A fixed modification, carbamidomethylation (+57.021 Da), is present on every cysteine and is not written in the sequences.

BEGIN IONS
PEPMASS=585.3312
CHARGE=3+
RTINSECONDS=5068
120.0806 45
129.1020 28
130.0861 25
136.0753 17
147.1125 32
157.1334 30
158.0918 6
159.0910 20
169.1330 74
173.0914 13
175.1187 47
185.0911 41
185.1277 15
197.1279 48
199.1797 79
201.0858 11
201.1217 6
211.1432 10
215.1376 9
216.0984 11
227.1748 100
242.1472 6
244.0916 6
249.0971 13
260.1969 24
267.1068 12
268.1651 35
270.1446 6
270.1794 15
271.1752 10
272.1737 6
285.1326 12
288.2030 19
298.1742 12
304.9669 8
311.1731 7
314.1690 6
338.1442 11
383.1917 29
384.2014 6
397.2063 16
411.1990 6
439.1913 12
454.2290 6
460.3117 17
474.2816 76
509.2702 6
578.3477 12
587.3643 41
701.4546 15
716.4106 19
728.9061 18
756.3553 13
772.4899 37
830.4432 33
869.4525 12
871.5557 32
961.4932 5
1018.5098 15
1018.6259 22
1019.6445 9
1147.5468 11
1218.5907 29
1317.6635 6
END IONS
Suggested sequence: (ac)-AALTAEHFVALQSLLK, secure, 99%
Modified residues: acetylation on the N-terminus; Molecular formula: C81H132N20O23; Calculated monoisotopic mass: 1752.9774 Da; Intensity explained: 29%; Bonds covered: 10 of 15
Peak assignments:
  120.0806 immonium F
  129.1020 y1-H2O
  130.0861 y1-NH3
  147.1125 y1
  185.0911 b2
  260.1969 y2
  270.1794 a3
  298.1742 b3
  338.1442 internal AEH
  384.2014 internal HFV
  439.1913 internal TAEH
  460.3117 y4
  578.3477 y10++
  701.4546 y6
  728.9061 y13++
  772.4899 y7
  871.5557 y8
  1018.6259 y9

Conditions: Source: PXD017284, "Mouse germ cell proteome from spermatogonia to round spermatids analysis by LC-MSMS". Taxon: Mus musculus. Recorded for this sample: material: male germ cells; fraction: fraction 5. Protease for the digest: trypsin. Measured on Q Exactive HF (HCD).